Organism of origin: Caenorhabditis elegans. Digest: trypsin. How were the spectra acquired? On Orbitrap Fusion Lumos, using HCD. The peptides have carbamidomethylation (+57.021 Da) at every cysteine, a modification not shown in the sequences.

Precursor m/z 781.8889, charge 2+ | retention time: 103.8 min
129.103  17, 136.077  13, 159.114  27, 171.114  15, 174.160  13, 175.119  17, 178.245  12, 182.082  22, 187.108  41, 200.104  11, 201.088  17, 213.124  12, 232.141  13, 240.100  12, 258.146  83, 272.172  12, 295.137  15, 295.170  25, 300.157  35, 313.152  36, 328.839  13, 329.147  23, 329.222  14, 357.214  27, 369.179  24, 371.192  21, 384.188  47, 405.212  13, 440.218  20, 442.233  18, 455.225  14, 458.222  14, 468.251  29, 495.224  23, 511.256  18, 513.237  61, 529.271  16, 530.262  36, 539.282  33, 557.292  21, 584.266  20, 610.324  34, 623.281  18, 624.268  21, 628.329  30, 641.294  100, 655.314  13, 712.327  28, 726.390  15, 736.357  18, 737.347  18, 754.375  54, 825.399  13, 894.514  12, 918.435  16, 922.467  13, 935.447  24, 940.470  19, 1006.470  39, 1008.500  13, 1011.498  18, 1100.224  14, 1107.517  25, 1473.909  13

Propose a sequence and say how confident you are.
* SVAVEAAPSQAEQIY	high, 99%

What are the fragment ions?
[(136.077, "imm Y"), (159.114, "a2"), (182.082, "y1"), (187.108, "b2"), (258.146, "b3"), (295.170, "y2"), (300.157, "int AVE"), (313.152, "int PSQ"), (329.147, "int QAE"), (357.214, "b4"), (369.179, "int EAAP"), (371.192, "int EQI"), (384.188, "int APSQ"), (405.212, "y3-H2O"), (442.233, "int AEQI"), (468.251, "b5-H2O"), (539.282, "b6-H2O"), (557.292, "b6"), (610.324, "b7-H2O"), (628.329, "b7"), (641.294, "int PSQAEQ"), (918.435, "y8-NH3"), (922.467, "b10-H2O"), (935.447, "y8"), (940.470, "b10"), (1006.470, "y9"), (1011.498, "b11")]

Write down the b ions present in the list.
b2, b3, b4, b6, b7, b10 and b11.

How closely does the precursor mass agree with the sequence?
The theoretical m/z is 781.8885, which gives an error of +0.5 ppm.

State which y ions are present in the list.
y1, y2, y8 and y9.